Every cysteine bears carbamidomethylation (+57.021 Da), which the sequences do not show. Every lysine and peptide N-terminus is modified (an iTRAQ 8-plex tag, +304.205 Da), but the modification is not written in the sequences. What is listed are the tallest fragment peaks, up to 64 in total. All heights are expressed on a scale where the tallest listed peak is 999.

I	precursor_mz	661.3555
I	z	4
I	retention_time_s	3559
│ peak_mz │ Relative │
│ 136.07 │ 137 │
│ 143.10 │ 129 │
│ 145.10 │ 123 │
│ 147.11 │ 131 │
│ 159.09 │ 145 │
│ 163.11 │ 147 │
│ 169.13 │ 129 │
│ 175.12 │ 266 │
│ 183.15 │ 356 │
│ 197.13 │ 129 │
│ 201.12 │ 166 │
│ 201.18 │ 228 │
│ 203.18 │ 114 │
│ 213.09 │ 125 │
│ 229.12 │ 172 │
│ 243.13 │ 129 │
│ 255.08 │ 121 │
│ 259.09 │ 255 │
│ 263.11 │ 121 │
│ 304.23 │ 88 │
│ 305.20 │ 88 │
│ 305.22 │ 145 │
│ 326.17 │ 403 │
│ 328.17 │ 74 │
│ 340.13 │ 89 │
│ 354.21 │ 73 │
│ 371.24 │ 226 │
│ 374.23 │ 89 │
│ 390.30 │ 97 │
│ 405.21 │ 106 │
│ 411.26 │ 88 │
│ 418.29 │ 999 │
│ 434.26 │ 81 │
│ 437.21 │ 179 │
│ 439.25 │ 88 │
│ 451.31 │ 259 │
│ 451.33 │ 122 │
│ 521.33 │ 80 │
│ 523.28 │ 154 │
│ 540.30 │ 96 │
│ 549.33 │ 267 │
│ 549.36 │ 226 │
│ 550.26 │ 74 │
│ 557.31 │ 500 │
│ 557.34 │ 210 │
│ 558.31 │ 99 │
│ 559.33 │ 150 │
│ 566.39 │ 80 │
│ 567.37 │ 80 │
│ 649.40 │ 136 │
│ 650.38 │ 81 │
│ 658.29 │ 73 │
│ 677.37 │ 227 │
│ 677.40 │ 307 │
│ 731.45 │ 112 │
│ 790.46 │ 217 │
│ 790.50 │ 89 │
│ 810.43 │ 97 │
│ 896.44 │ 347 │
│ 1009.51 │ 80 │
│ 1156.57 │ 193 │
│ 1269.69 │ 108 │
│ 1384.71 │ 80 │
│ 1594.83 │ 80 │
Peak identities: 418.29: b1, 557.31: y4, 326.17: int(PID), 896.44: y7, 677.40: b3, 549.33: b2, 175.12: y1, 371.24: y3, 1156.57: y9, 159.09: Imm-W, 649.40: a3, 1269.69: y10, 405.21: y6++, 390.30: a1, 540.30: y4-NH3, 340.13: int(SHD), 439.25: int(PIDI), 1594.83: y13, 1009.51: y8, 1384.71: y11, 328.17: y5-NH3++, 354.21: y3-NH3
First choice: LMQIEEPIDIFLSHDWPVR 0.99
Calculated mass: 2641.3881 Da
Protein's organism: Arachis hypogaea
Observed mass: 2641.393 Da
Order taken from the database: I4-E6, P7-I8, H14-D15, P17-V18

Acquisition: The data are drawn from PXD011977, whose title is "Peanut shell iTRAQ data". The sample was taken from Arachis hypogaea. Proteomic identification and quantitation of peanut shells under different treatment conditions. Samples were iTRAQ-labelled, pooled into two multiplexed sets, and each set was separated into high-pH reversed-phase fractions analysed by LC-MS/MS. Sample conditions: run type: fraction series; material: shell; extract: high-pH reversed-phase peptide fraction; itraq channels: mixed treatment conditions. Digest: trypsin. The experiment used TripleTOF 5600 as its mass spectrometer.